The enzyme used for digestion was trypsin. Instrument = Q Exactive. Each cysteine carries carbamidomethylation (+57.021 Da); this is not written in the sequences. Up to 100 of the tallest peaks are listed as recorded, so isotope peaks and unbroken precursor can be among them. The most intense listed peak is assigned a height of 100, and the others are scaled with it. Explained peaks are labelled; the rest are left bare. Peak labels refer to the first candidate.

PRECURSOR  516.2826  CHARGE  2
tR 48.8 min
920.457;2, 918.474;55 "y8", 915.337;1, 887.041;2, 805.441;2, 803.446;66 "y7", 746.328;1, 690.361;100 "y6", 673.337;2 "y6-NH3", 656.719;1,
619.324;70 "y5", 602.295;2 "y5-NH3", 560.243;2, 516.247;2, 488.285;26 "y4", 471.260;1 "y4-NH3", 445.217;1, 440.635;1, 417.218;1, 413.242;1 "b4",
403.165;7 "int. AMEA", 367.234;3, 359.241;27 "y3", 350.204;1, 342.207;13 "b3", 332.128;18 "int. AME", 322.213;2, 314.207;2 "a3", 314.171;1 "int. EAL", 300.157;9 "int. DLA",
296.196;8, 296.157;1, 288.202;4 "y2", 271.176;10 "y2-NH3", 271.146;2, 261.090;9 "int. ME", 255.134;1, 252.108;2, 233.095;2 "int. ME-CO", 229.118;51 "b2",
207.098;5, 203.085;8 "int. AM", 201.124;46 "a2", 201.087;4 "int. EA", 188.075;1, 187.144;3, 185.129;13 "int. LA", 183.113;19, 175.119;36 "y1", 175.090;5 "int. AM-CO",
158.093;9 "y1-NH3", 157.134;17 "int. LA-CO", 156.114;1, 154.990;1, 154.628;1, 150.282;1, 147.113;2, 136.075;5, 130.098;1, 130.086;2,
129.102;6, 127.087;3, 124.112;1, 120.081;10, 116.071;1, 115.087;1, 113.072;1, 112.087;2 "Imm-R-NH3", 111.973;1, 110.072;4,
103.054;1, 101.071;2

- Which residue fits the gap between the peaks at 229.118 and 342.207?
  The interval measures 113.089 and matches leucine or isoleucine (L/I), residue mass 113.084.

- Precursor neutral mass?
  1030.551 Da [(m/z − 1.00728) × 2].

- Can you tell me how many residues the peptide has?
  The peptide is 9 residues long.

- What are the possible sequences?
  LDLAMEALR [very high, 99%]

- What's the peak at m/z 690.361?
  The signal at m/z 690.361 corresponds to y6, namely the last 6 residues (AMEALR), charge 1+.

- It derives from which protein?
  Energy-dependent translational throttle protein EttA (ettA, S5ZVB3, Treponema pedis), residues 149 to 157.